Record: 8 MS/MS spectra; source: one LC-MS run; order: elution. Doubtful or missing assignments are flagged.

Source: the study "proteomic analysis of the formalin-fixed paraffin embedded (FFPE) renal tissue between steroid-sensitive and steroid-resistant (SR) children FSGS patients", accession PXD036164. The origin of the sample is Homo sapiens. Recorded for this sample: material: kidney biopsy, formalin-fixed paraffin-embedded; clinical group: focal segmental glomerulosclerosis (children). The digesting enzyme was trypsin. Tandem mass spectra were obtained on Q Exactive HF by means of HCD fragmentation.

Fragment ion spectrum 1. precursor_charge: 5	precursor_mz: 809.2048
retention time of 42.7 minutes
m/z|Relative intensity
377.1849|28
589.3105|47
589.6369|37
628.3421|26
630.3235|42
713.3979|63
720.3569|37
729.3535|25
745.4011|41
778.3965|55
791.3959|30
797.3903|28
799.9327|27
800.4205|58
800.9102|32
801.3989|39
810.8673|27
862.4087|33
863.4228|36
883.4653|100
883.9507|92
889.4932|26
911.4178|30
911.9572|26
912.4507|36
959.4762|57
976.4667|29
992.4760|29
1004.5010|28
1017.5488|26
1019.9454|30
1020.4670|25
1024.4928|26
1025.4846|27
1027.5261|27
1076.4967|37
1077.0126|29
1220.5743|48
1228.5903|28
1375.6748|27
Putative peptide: VYNLDFNPPH(cam)VHGIDDVTGEPLVQQEDDKPEAVAAR (0.15); else VYNLDFNPPHVH(cam)GIDDVTGEPLVQQEDDKPEAVAAR (0.15)
Peak identities for the first candidate: 713.3979 is y7, 778.3965 is y14²⁺, 883.4653 is y16²⁺, 589.3105 is y16³⁺, 377.1849 is b3

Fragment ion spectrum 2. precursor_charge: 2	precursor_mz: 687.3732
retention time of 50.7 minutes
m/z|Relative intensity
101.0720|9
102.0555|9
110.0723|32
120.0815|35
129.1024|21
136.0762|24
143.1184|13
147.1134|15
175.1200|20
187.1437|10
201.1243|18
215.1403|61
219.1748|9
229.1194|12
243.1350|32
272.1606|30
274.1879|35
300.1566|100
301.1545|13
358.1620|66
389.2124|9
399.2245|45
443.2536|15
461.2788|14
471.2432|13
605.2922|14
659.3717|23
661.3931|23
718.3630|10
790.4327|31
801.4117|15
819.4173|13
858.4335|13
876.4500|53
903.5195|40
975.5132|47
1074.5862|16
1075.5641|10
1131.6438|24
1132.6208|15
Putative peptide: (fo)-TAVVVGTITDDVR (0.85)
Formula: C58H100N16O22; Monoisotopic mass: 1372.7198 Da; Residues the ladder does not order: T1-V3, T9-D10
Peak identities: 175.1200 is y1, 274.1879 is y2, 389.2124 is y3, 605.2922 is y5, 718.3630 is y6, 819.4173 is y7, 876.4500 is y8, 975.5132 is y9, 1074.5862 is y10, 300.1566 is b3, 399.2245 is b4, 801.4117 is y7-H2O, 858.4335 is y8-H2O, 102.0555 is a1, 272.1606 is a3, 187.1437 is int TI-CO, 215.1403 is int TI

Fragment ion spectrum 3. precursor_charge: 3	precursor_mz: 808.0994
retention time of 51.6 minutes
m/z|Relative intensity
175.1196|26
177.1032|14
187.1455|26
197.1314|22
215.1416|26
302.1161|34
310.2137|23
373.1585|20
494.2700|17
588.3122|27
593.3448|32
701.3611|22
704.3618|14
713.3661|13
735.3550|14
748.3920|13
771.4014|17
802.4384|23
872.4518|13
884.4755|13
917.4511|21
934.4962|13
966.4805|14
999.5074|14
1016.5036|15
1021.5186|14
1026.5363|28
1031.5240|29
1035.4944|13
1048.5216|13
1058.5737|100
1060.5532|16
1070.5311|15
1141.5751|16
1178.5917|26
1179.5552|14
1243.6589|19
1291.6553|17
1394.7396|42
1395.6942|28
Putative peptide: LTLYDIAHTPGVAADLSH(cam)IETK (0.35); else LTLYDIAHTPGVAADLSHIE(cam)TK (0.05)
Peak identities for the first candidate: 771.4014 is y6, 884.4755 is y7, 999.5074 is y8, 1070.5311 is y9, 1141.5751 is y10, 1394.7396 is y13, 748.3920 is y14²⁺, 966.4805 is y18²⁺, 215.1416 is b2, 197.1314 is b2-H2O, 310.2137 is b3-H2O, 588.3122 is b5-H2O, 187.1455 is a2

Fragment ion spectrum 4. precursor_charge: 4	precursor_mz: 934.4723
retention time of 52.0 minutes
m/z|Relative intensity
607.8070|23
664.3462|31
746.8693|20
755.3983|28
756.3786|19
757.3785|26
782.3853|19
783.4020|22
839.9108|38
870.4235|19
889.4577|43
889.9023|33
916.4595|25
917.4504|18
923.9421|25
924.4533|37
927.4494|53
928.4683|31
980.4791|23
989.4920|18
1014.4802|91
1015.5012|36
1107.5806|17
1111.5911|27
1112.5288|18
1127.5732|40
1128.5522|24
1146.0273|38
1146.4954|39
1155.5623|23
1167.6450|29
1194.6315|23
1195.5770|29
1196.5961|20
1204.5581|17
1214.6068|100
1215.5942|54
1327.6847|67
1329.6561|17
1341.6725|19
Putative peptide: unknown

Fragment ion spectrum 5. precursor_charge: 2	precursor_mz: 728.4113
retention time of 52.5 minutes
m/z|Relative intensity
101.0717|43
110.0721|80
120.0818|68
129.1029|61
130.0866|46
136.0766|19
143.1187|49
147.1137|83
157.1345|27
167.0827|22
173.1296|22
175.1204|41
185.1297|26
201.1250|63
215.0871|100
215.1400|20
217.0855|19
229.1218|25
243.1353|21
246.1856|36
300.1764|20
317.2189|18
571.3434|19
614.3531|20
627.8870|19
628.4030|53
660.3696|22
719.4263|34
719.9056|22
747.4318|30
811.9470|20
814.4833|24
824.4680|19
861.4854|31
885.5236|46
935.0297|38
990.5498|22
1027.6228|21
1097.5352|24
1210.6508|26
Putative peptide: DIFNK(me)GFGFGLVK (0.35)
Peak identities: 147.1137 is y1, 246.1856 is y2, 824.4680 is y8, 614.3531 is y11²⁺, 229.1218 is b2, 1097.5352 is b10, 129.1029 is y1-H2O, 130.0866 is y1-NH3, 1210.6508 is y11-NH3, 201.1250 is a2, 719.9056 is p-NH3²⁺, 120.0818 is immonium F

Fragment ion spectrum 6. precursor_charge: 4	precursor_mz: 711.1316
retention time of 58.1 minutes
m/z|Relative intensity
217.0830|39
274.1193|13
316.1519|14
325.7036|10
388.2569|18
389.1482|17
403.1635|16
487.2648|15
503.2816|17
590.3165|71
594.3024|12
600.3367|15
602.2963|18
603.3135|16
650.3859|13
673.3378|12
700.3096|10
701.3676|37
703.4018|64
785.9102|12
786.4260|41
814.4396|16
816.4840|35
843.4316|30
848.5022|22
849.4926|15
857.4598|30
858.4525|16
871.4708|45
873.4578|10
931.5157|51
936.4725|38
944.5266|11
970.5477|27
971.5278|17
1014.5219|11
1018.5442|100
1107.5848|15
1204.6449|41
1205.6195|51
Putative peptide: K(me)LGC(cam)EVLGVSVDSQFTHLAWINTPR (0.65); else KLGC(cam)E(me)VLGVSVDSQFTHLAWINTPR (0.25)
Peak identities for the first candidate: 487.2648 is y4, 600.3367 is y5, 786.4260 is y6, 857.4598 is y7, 1107.5848 is y9, 785.9102 is y13²⁺, 843.4316 is y14²⁺, 1014.5219 is y18²⁺, 602.2963 is b5, 701.3676 is b6, 814.4396 is b7, 871.4708 is b8, 970.5477 is b9, 936.4725 is b17²⁺, 389.1482 is int C(cam)EV

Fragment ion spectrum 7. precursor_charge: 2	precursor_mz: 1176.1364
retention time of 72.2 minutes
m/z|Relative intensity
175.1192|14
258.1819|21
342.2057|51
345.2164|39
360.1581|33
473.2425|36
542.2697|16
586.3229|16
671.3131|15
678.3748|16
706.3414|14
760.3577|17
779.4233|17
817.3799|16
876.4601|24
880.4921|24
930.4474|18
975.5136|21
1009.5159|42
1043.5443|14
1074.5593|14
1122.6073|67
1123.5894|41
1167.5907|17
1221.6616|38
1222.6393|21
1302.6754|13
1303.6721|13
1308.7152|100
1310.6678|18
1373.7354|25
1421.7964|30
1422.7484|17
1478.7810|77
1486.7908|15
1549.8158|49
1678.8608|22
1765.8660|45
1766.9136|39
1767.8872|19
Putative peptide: unidentified

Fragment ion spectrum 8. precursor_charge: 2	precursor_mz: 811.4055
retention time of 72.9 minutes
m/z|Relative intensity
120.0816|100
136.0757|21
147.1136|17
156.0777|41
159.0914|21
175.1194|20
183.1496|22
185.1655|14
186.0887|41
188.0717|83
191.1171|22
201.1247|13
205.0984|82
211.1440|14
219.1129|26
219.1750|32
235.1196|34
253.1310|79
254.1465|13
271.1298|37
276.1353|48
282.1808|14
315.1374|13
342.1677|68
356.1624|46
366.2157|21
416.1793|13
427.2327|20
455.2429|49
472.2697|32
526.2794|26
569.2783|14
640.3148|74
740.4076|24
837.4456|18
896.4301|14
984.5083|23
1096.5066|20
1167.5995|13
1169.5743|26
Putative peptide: (fo)-LEALAAEFSSNWQK (0.40)
Peak identities: 147.1136 is y1, 896.4301 is y7, 1096.5066 is y9, 271.1298 is b2, 342.1677 is b3, 120.0816 is immonium F, 159.0914 is immonium W